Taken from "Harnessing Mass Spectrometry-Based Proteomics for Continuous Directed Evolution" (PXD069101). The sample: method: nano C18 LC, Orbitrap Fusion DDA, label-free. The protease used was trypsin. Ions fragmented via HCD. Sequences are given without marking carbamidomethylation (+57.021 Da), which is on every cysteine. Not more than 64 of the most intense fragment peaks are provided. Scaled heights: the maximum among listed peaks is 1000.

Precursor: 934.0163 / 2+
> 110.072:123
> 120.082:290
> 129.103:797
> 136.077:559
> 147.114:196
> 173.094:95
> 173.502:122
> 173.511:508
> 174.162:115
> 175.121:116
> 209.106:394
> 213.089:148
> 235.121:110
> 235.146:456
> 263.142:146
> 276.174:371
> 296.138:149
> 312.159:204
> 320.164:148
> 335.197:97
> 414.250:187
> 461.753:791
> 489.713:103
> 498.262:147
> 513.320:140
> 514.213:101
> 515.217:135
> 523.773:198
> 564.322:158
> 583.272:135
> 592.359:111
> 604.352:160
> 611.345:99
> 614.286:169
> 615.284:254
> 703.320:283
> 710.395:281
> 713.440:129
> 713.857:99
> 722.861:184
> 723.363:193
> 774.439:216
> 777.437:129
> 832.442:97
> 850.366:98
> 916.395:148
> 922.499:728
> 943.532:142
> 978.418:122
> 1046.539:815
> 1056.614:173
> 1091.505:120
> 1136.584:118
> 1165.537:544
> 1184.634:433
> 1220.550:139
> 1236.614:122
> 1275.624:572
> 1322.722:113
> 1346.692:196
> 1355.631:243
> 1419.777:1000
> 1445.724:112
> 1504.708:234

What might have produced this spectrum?
- TAFKPHELTESVLPAAR (99%)

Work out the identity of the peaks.
175.12: y1; 414.25: y4; 713.44: y7; 943.53: y9; 1056.61: y10; 1322.72: y12; 1419.78: y13; 710.40: y13²⁺; 774.44: y14²⁺; 173.09: b2; 320.16: b3; 1136.58: b10-H2O; 110.07: imm H; 120.08: imm F

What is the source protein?
Cytochrome b-c1 complex subunit 2, mitochondrial (QCR2, P07257), residues 112 to 128.

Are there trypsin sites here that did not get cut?
The peptide contains none.

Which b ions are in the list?
b2 and b3.

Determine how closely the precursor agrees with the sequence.
The m/z should be 934.0072 in theory, so the error is +9.7 ppm.